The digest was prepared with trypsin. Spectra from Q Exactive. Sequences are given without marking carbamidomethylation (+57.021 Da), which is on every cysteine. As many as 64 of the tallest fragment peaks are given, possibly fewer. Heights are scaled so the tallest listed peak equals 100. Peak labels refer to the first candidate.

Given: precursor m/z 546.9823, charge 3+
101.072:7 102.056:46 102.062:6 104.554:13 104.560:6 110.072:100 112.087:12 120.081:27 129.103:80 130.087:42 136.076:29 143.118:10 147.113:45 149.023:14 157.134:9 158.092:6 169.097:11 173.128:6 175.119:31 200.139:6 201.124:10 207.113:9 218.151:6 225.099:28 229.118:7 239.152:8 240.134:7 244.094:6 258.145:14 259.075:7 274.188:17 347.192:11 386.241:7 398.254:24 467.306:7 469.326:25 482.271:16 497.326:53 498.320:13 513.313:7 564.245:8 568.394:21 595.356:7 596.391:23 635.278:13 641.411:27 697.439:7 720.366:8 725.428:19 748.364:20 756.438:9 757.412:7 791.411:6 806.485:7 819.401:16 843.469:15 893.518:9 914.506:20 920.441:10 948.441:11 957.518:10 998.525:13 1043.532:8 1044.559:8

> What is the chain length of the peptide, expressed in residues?
16 residues.

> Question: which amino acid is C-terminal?
That is lysine (K).

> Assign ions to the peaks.
102.056 is imm(E) | 112.087 is imm(R-NH3) | 129.103 is y1-H2O+ | 130.087 is y1-NH3+ | 147.113 is y1+ | 200.139 is y2-H2O+ | 201.124 is y2-NH3+ | 218.151 is y2+ | 240.134 is int(PAA) | 386.241 is y4+ | 398.254 is b4+ | 469.326 is a5+ | 497.326 is b5+ | 568.394 is a6+ | 596.391 is b6+ | 641.411 is y6+ | 697.439 is a7+ | 725.428 is b7+ | 756.438 is y7+ | 843.469 is y8+ | 914.506 is y9+ | 998.525 is b10+

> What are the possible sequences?
RLGAVVEASDVRPAAK (near certain, 99%)

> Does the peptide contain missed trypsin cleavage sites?
1 found, after R1.

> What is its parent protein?
proton-translocating NAD(P)(+) transhydrogenase (L490_1738, A0ABR4RCX8), residues 185 to 200.